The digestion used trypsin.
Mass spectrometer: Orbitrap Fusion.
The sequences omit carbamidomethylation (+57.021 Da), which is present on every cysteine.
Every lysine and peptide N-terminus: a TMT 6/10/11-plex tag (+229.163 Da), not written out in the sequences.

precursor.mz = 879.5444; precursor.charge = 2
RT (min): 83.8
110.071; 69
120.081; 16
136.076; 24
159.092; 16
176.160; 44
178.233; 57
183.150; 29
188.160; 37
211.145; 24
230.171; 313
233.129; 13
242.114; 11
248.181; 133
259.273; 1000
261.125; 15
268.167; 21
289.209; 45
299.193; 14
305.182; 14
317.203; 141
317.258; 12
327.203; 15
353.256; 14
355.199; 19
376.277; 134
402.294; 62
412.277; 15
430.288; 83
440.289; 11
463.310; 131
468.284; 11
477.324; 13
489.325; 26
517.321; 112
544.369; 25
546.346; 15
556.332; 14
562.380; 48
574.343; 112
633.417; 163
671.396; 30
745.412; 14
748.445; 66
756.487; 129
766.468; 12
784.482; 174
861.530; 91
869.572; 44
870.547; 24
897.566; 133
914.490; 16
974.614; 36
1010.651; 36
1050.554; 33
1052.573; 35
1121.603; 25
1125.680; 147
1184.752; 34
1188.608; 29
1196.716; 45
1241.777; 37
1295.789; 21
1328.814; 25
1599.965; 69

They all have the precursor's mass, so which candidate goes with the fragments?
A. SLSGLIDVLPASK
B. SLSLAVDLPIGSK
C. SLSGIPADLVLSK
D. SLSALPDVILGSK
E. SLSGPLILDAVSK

Answer: E (SLSGPLILDAVSK). b and y ions matched to peaks: 10 for A, 10 for B, 12 for C, 10 for D and 21 for E.

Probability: 0.99
Ions assigned: 183.15 (internal PL-CO); 211.15 (internal PL); 230.17 (tag ion); 242.11 (internal SGP); 268.17 (internal GPL); 289.21 (a1); 317.20 (b1); 355.20 (internal LSGP); 376.28 (y1); 402.29 (a2); 412.28 (b2-H2O); 430.29 (b2); 463.31 (y2); 489.33 (a3); 517.32 (b3); 544.37 (y3-H2O); 546.35 (a4); 556.33 (b4-H2O); 562.38 (y3); 574.34 (b4); 633.42 (y4); 671.40 (b5); 748.45 (y5); 756.49 (a6); 766.47 (b6-H2O); 784.48 (b6); 861.53 (y6); 869.57 (a7); 870.55 (precursor-H2O++); 897.57 (b7); 974.61 (y7); 1010.65 (b8); 1125.68 (b9); 1184.75 (y9); 1196.72 (b10); 1241.78 (y10); 1295.79 (b11); 1328.81 (y11)